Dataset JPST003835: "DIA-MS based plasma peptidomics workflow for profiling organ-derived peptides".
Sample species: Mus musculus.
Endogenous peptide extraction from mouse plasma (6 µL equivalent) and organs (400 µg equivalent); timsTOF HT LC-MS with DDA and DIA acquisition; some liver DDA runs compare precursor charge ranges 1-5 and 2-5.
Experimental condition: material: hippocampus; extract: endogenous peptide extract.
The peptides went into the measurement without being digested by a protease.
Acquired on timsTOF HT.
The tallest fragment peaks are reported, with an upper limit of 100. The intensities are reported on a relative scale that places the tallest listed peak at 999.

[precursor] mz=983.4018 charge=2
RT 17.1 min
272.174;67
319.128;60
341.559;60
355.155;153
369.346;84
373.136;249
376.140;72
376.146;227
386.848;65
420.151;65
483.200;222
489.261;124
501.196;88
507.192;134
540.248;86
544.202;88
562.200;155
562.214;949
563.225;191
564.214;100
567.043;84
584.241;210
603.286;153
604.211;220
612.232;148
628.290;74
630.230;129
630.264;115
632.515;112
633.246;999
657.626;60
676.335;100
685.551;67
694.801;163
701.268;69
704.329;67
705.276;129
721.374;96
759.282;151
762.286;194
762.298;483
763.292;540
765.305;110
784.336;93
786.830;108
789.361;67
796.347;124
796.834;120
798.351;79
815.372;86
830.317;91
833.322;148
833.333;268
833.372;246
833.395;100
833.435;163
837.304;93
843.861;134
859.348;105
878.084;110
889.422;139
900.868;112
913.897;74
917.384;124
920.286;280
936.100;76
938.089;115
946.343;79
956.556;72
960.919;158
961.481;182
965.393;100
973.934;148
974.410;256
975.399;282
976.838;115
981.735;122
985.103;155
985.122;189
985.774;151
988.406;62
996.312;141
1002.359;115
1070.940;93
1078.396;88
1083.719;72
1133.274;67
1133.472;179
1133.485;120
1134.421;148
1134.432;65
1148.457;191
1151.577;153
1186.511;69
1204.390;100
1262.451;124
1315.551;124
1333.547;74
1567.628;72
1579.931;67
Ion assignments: y3 at 319.128; y4 at 376.146; y6 at 562.214; y7 at 633.246; y8 at 762.286; y9 at 833.322; y12 at 1134.421; b5 at 603.286; b6 at 704.329; b8 at 889.422; b10 at 1133.472; b12 at 1333.547; y6-H2O at 544.202; b7-NH3 at 815.372; b11-H2O at 1186.511; b12-H2O at 1315.551; a2 at 272.174; a6 at 676.335; p-H2O++ at 974.410; internal GDEA at 373.136
Call: LWTSDTQGDEAEAGEGGEN, probability 0.99
PTMs: none | Formula: C79H116N22O37 | Calculated mass: 1964.7872 Da | Mass error: +1.0 ppm | Explained intensity: 29% | From protein: 14-3-3 protein zeta/delta (Ywhaz, P63101) | Neutral mass: 1964.789 Da | Order not fixed by the main ion series: L1-D5, D9-E10, G14-E15, G17-N19